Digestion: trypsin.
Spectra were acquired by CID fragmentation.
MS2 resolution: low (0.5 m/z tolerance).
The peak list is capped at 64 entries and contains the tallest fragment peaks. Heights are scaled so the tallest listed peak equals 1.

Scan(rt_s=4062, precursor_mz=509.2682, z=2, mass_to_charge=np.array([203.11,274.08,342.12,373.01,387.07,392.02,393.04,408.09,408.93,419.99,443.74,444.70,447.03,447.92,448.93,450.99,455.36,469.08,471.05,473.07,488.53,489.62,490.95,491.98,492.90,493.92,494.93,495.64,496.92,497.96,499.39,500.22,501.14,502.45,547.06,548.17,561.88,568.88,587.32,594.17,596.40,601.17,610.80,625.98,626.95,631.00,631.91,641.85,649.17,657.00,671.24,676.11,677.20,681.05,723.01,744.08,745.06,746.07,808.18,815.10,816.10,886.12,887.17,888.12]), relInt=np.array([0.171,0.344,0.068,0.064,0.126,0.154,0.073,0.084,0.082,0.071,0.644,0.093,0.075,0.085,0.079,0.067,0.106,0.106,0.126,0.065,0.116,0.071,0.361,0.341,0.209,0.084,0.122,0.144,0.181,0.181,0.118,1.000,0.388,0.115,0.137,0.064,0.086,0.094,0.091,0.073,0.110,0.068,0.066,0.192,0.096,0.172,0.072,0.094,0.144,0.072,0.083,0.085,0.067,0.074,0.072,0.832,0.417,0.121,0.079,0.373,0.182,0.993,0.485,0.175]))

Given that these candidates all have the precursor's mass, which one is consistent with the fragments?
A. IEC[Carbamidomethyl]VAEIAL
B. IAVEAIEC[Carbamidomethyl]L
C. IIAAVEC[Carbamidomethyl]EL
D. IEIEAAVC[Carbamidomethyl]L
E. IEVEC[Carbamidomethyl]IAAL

Pick E, IEVEC[Carbamidomethyl]IAAL.

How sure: 99%
Assigned peaks:
  203.11 y2+
  274.08 y3+
  342.12 b3+
  387.07 y4+
  471.05 b4+
  500.22 parent-H2O++
  547.06 y5+
  548.17 y5+ 13C
  631.00 b5+
  631.91 b5+ 13C
  676.11 y6+
  744.08 b6+
  745.06 b6+ 13C
  815.10 b7+
  816.10 b7+ 13C
  886.12 b8+
  887.17 b8+ 13C